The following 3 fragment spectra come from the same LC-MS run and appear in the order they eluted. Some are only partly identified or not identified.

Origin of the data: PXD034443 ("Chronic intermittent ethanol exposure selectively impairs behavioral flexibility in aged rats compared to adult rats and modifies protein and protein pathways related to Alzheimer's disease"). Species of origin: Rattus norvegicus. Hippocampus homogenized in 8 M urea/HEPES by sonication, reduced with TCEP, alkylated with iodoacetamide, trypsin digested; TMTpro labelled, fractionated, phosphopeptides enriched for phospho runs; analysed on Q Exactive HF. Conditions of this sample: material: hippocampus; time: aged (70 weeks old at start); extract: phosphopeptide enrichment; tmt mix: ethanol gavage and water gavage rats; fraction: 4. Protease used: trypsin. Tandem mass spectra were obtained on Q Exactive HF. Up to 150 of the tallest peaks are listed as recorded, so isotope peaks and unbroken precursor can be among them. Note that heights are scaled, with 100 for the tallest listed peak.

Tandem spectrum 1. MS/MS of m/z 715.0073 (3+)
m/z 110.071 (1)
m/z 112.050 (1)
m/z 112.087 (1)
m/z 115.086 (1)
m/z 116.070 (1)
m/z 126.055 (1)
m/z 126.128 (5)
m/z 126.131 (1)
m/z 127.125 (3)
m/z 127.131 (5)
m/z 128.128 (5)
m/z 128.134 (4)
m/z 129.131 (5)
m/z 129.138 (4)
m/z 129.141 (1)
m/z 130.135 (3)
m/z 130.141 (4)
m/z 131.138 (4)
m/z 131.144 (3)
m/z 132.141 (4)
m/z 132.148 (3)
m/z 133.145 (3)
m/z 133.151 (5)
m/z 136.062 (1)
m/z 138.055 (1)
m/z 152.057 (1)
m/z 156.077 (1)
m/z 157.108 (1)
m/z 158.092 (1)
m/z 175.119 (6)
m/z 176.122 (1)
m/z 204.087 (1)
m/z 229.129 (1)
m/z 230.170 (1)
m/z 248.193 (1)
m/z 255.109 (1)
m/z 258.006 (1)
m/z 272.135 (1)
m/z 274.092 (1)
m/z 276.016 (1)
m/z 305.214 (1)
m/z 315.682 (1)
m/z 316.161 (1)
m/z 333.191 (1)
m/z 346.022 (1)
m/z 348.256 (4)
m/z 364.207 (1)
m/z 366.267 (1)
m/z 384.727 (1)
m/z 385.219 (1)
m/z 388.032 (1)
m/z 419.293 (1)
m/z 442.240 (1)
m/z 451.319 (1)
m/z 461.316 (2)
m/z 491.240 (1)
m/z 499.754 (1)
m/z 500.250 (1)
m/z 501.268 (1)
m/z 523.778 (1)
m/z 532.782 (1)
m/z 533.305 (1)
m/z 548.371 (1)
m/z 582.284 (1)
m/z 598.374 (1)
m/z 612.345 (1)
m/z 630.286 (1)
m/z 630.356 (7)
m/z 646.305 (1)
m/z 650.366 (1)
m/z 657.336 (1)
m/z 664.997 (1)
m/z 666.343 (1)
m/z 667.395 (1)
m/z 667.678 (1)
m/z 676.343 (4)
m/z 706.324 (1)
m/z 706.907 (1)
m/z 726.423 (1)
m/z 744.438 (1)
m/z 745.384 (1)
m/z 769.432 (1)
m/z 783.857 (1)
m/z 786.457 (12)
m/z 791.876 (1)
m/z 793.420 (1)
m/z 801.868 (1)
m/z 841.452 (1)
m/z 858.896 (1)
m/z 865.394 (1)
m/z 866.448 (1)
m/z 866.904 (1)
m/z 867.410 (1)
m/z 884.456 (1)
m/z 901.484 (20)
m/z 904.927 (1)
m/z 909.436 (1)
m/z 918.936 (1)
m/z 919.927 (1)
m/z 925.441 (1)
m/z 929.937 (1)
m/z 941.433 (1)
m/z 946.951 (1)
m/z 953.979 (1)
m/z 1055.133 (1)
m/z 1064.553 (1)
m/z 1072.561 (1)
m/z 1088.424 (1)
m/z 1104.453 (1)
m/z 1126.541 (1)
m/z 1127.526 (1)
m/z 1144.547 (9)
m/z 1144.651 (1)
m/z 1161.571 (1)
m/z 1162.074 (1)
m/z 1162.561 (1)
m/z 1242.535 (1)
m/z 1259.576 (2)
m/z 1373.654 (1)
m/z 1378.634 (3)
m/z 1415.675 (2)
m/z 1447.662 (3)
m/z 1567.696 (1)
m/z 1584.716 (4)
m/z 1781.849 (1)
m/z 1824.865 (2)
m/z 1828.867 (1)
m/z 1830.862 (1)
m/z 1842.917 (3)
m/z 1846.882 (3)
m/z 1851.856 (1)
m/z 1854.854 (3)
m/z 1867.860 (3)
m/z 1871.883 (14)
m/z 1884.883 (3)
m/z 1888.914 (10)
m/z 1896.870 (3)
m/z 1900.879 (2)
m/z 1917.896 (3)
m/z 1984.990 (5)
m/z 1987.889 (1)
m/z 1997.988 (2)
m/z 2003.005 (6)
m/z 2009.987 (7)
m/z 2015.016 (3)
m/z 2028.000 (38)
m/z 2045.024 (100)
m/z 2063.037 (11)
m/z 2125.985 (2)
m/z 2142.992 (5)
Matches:
- (tmtpro)-RHS(ph)SGSMDDRPSISAR (75%)
- (tmtpro)-RHSSGS(ph)MDDRPSISAR (5%)
- (tmtpro)-RHSS(ph)GSMDDRPSISAR (5%)
The fragments leave the site open.
Observed mass: 2142.000 Da
Fragment annotation under the best match:
y1	175.119
y3	333.191
y5	533.305
y6	630.356
y6^2	315.682
y7	786.457
y8	901.484
y12^2	646.305
y13	1378.634
b1	461.316
b2	598.374
b8	1242.535
y1-H2O	157.108
y1-NH3	158.092
y2-NH3	229.129
y3-NH3	316.161
y6-H2O	612.345
y7-NH3	769.432
y7-H2O^2	384.727
y7-NH3^2	385.219
y8-NH3	884.456
y8-H2O^2	442.240
y9-H2O^2	499.754
y9-NH3^2	500.250
y14-H3PO4	1447.662
y15-H3PO4	1584.716
b3-H3PO4	667.395
b8-H3PO4	1144.547
b9-H3PO4	1259.576
b9-H3PO4^2	630.286
b10-H3PO4	1415.675
precursor	2142.992
H immonium	110.071
R-NH3 immonium	112.087
tag ion	305.214
tag reporter	126.128
tag reporter	126.131
tag reporter	127.125
tag reporter	127.131
tag reporter	128.128
tag reporter	128.134
tag reporter	129.131
tag reporter	129.138
tag reporter	129.141
tag reporter	130.135
tag reporter	130.141
tag reporter	131.138
tag reporter	131.144
tag reporter	132.141
tag reporter	132.148
tag reporter	133.145
tag reporter	133.151
y1 13C	176.122

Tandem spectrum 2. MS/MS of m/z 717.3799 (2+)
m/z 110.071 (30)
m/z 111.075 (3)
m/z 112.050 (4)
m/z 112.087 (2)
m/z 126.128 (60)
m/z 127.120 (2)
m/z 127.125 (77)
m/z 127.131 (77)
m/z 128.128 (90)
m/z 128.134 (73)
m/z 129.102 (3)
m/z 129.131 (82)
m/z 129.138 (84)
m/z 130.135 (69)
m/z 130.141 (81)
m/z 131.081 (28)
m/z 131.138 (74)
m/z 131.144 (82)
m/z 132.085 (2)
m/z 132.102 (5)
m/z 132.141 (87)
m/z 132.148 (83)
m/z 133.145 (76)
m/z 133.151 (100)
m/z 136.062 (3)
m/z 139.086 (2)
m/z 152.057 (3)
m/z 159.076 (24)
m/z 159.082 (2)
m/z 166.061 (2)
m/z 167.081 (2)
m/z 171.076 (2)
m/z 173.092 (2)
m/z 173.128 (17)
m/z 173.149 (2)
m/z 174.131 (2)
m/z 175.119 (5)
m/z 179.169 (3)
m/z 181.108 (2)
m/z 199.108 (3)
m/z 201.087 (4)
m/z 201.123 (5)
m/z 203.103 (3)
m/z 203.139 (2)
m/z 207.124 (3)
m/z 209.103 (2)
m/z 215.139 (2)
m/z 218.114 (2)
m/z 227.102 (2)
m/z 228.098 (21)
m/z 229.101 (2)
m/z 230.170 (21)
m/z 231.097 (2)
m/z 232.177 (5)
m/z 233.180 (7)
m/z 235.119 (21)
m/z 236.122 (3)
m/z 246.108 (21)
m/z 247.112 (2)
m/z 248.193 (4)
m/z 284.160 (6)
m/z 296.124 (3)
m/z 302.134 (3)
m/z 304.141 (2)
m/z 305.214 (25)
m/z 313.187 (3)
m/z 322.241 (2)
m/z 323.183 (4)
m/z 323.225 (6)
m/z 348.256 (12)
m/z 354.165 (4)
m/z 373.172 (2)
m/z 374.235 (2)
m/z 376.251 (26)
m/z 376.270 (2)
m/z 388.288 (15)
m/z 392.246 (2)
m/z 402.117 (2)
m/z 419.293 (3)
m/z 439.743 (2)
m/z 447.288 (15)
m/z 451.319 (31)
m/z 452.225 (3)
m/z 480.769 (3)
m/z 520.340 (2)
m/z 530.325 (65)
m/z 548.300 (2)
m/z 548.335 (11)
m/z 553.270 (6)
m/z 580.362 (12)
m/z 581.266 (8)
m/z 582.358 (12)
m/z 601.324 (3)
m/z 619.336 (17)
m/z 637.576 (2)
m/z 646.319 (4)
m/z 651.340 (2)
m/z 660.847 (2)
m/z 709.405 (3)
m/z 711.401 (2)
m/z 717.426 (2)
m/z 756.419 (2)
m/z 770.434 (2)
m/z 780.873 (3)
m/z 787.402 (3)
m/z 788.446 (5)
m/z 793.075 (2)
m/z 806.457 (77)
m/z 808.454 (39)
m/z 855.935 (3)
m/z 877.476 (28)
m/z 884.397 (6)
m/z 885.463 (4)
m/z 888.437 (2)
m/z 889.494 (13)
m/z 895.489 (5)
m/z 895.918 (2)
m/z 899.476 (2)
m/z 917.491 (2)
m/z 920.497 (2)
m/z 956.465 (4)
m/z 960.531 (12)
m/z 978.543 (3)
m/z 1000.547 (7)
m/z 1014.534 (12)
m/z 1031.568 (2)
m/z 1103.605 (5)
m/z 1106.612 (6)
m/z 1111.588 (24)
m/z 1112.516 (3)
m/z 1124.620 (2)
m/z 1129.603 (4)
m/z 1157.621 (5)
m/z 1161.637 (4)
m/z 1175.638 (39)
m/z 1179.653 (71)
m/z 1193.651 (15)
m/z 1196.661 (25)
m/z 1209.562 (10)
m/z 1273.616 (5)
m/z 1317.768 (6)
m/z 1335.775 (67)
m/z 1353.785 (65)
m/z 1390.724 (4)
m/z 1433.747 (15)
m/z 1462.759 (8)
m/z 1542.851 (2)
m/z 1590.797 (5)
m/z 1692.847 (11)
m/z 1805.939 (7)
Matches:
- (tmtpro)-AAT(ph)PEEK(tmtpro) (99%)
Cleavages seen: 6 of 6
Observed mass: 1432.745 Da
Residues whose order the peaks leave open: none
Fragment annotation:
y1	451.319
y2	580.362
y3	709.405
y4	806.457
b1	376.251
b2	447.288
y4-H2O	788.446
y5-H3PO4	889.494
y6-H3PO4	960.531
y6-H3PO4^2	480.769
b3-H3PO4	530.325
b5-H3PO4	756.419
b6-H3PO4	885.463
a1	348.256
a2	419.293
precursor	1433.747
tag ion	305.214
tag reporter	126.128
tag reporter	127.120
tag reporter	127.125
tag reporter	127.131
tag reporter	128.128
tag reporter	128.134
tag reporter	129.131
tag reporter	129.138
tag reporter	130.135
tag reporter	130.141
tag reporter	131.138
tag reporter	131.144
tag reporter	132.141
tag reporter	132.148
tag reporter	133.145
tag reporter	133.151

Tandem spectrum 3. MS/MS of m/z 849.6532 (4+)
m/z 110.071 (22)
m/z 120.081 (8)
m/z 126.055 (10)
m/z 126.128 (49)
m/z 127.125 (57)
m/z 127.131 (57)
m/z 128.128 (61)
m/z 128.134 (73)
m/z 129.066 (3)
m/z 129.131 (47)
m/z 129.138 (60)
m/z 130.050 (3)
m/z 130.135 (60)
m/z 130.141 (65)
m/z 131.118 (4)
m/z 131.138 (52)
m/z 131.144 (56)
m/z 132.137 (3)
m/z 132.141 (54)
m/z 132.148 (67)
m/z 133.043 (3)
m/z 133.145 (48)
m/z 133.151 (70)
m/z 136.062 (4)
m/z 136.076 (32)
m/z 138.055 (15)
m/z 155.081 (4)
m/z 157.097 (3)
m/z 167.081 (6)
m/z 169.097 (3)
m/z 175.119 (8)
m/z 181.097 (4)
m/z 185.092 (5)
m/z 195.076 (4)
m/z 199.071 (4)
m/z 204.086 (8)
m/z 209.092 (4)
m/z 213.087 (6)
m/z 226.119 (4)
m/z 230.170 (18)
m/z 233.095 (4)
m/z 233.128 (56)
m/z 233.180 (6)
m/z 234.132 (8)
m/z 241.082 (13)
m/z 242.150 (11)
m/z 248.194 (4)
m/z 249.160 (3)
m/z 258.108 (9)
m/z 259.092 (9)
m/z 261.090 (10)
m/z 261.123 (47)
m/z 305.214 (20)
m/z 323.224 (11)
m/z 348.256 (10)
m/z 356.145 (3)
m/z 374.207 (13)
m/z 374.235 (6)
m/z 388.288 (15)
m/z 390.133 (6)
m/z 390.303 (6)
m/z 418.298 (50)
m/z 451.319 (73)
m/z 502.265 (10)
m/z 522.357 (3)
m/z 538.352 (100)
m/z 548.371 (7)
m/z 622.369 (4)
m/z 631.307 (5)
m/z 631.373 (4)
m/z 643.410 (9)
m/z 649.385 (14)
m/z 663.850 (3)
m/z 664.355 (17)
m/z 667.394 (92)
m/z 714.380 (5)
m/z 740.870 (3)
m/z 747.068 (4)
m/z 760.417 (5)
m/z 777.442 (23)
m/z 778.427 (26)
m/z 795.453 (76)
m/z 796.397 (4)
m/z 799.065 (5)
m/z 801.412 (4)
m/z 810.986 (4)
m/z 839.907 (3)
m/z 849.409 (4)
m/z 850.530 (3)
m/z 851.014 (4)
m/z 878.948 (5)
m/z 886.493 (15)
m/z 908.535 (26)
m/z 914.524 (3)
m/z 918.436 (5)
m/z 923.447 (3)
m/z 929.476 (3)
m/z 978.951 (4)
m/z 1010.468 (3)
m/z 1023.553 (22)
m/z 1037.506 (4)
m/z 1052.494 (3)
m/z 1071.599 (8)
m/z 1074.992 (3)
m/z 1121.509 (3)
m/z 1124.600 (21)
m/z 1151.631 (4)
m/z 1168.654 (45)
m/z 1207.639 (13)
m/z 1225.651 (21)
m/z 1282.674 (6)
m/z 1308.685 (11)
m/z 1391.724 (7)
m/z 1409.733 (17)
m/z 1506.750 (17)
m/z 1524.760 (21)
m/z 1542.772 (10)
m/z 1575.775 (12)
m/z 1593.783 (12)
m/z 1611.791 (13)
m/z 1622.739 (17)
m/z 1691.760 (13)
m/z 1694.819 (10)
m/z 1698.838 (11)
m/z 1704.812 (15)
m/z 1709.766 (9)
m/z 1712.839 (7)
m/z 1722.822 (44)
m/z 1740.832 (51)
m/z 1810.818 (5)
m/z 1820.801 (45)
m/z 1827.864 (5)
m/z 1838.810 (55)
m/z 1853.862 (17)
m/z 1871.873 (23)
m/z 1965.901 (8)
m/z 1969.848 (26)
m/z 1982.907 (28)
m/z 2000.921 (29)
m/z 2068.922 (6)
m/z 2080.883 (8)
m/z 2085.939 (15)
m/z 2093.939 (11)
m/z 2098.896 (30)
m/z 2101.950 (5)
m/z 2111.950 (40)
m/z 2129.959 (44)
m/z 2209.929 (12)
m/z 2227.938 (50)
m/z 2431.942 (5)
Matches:
- (tmtpro)-LPQQDHTTTTDS(ph)EMEEPYLQESK(tmtpro) (55%)
- (tmtpro)-LPQQDHTTT(ph)TDSEMEEPYLQESK(tmtpro) (25%)
- (tmtpro)-LPQQDHTTTT(ph)DSEMEEPYLQESK(tmtpro) (15%)
The fragments leave the site open.
Observed mass: 3394.584 Da
Fragment annotation under the best match:
y1	451.319
y2	538.352
y3	667.394
y4	795.453
y5	908.535
y6	1071.599
y7	1168.654
b1	418.298
b3	643.410
b5	886.493
b6	1023.553
b7	1124.600
b8	1225.651
b9^2	663.850
b10^2	714.380
b11	1542.772
b12	1709.766
b13	1838.810
b14	1969.848
b15	2098.896
b16	2227.938
y3-H2O	649.385
y4-H2O	777.442
y4-NH3	778.427
y7-NH3	1151.631
b8-H2O	1207.639
b9-H2O	1308.685
b10-H2O	1409.733
b11-H2O	1524.760
b12-H3PO4	1611.791
b12-H2O	1691.760
b13-H3PO4	1740.832
b13-H2O	1820.801
b14-H3PO4	1871.873
b15-H3PO4	2000.921
b15-H2O	2080.883
b16-H3PO4	2129.959
b16-H2O	2209.929
a1	390.303
a13	1810.818
internal PQ	226.119
internal EM-CO	233.095
internal PY-CO	233.128
internal EE-H2O	241.082
internal LQ	242.150
internal QE	258.108
internal EE	259.092
internal EM	261.090
internal PY	261.123
internal EEP	356.145
internal PYL	374.207
internal EME	390.133
internal PYLQ	502.265
internal PYLQE	631.307
H immonium	110.071
Y immonium	136.076
tag ion	305.214
tag reporter	126.128
tag reporter	127.125
tag reporter	127.131
tag reporter	128.128
tag reporter	128.134
tag reporter	129.131
tag reporter	129.138
tag reporter	130.135
tag reporter	130.141
tag reporter	131.138
tag reporter	131.144
tag reporter	132.137
tag reporter	132.141
tag reporter	132.148
tag reporter	133.145
tag reporter	133.151
internal PY-CO 13C	234.132